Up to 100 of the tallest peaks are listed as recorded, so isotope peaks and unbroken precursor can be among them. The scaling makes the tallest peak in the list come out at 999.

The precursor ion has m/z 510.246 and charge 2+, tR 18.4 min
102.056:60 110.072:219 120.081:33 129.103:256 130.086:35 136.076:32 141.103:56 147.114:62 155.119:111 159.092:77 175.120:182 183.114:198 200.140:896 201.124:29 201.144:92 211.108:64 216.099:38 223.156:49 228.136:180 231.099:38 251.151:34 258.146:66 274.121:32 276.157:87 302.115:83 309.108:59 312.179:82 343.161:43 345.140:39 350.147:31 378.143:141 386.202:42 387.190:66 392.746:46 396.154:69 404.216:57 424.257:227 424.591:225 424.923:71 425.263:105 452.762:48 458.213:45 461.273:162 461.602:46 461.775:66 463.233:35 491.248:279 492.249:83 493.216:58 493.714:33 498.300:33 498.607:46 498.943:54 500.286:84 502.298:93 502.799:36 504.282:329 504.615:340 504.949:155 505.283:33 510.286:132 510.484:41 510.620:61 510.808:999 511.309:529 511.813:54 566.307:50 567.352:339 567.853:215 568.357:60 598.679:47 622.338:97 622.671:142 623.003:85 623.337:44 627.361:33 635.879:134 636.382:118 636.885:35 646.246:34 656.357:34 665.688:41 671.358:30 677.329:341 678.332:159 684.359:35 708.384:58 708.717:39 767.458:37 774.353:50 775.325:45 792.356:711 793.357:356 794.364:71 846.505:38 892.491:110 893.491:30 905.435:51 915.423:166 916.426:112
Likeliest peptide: NLDWSQEK, probability 99%
Monoisotopic mass: 1018.4720 Da | Explained intensity: 35% | Residues the ladder does not order: none
Explained peaks:
102.056 immonium E
129.103 y1-H2O
130.086 y1-NH3
147.114 y1
159.092 immonium W
200.140 a2
201.144 a2+i
211.108 b2-NH3
228.136 b2
258.146 y2-H2O
276.157 y2
343.161 b3
345.140 int SQE
386.202 y3-H2O
387.190 y3-NH3
404.216 y3
491.248 y4
492.249 y4+i
677.329 y5
678.332 y5+i
774.353 y6-H2O
775.325 y6-NH3
792.356 y6
793.357 y6+i
794.364 y6+2i
905.435 y7

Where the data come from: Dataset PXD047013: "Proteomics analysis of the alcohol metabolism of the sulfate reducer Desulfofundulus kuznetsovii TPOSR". Species: Desulfofundulus sp. TPOSR. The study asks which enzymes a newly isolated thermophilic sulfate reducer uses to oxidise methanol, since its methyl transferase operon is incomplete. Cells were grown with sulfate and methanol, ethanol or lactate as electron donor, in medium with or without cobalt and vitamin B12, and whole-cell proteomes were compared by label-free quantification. Conditions of this sample: strain: TPOSR (DSM 110707); genome: GCF_011393055.1; material: cells; time: mid-exponential phase. Protease used: trypsin. Instrument: Orbitrap Exploris 480 (fragmentation by HCD).